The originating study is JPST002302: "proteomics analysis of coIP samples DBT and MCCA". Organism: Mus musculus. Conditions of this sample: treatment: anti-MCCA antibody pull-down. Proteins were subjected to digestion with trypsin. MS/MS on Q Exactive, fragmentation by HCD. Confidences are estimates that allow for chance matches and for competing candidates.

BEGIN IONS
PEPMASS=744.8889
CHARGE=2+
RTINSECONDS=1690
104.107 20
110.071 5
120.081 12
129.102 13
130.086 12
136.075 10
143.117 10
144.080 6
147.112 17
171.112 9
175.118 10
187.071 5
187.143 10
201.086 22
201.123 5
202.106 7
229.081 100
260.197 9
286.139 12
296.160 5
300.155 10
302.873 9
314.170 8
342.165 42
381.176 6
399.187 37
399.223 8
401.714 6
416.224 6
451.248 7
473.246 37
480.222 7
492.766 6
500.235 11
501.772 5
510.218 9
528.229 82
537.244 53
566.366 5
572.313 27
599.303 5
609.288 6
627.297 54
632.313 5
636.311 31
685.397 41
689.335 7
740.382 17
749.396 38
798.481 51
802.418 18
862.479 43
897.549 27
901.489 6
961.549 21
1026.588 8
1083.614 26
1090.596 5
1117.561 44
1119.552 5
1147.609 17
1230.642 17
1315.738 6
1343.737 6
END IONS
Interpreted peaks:
175.118	y1+ +R
480.222	y4+ +GM[Oxidation]T
537.244	y5+ +G
636.311	y6+ +V
749.396	y7+ +L
862.479	y8+ +I
961.549	y9+ +V
1090.596	y10+ +E
1147.609	y11+ +G
229.081	b2+ +[Delta:H(2)C(2)]-SD
342.165	b3+ +I
399.187	b4+ +G
528.229	b5+ +E
627.297	b6+ +V
740.382	b7+ +I
416.224	y4-CH4SO+
473.246	y5-CH4SO+
572.313	y6-CH4SO+
685.397	y7-CH4SO+
798.481	y8-CH4SO+
897.549	y9-CH4SO+
1026.588	y10-CH4SO+
1083.614	y11-CH4SO+
381.176	b4-H2O+
510.218	b5-H2O+
609.288	b6-H2O+
201.086	a2+
314.170	a3+
500.235	a5+
599.303	a6+
143.117	int(IG-CO)
171.112	int(IG)
187.071	int(GE)
286.139	int(DIG)
300.155	int(IGE)
399.223	int(IGEV)
First choice: [Delta:H(2)C(2)]-SDIGEVILVGGM[Oxidation]TR
Probability correct: 0.90
Theoretical neutral mass: 1487.7654 Da; Explained intensity: 76%; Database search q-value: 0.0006; Species: Mus musculus; Measured neutral mass: 1487.763 Da; Order not shown by the fragments: S1-D2, G11-T13